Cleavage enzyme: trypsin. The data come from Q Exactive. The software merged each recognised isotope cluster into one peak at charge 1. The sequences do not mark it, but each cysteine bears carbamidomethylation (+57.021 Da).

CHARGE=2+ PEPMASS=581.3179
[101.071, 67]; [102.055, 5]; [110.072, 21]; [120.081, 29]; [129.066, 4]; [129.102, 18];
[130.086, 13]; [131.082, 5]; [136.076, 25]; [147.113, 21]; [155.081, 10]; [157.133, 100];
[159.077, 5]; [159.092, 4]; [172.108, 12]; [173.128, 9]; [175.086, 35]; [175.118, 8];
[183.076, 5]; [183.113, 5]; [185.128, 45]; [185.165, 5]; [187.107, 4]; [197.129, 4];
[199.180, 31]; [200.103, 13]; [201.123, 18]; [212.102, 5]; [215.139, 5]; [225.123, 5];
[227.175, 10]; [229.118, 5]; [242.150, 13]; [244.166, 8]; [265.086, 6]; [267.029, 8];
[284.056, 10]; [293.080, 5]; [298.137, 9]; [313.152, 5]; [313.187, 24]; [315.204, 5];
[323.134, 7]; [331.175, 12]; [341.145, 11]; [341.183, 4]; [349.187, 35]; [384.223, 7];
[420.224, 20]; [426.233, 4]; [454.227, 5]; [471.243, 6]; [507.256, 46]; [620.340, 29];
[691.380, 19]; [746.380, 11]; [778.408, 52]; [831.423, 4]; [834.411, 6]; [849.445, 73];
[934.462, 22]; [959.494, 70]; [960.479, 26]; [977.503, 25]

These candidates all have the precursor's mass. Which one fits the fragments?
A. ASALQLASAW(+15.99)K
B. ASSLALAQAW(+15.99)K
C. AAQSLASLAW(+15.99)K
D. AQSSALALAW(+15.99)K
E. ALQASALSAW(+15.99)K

ALQASALSAW(+15.99)K, choice E. Per candidate, the matched b and y ions number 6 for A, 4 for B, 5 for C, 4 for D and 12 for E.

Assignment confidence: 0.90
Fragment matches:
* 101.071 = immonium Q
* 129.102 = y1-H2O
* 130.086 = y1-NH3
* 131.082 = AS-CO internal
* 147.113 = y1
* 157.133 = a2
* 159.077 = AS internal
* 159.092 = immonium W
* 172.108 = QA-CO internal
* 173.128 = LS-CO internal
* 183.113 = LS-H2O internal
* 185.128 = b2
* 200.103 = QA internal
* 201.123 = LS internal
* 242.150 = LQ internal
* 313.187 = b3
* 331.175 = y2-H2O
* 349.187 = y2
* 384.223 = b4
* 420.224 = y3
* 454.227 = b5-NH3
* 507.256 = y4
* 620.340 = y5
* 691.380 = y6
* 778.408 = y7
* 849.445 = y8
* 959.494 = y9-H2O
* 960.479 = y9-NH3
* 977.503 = y9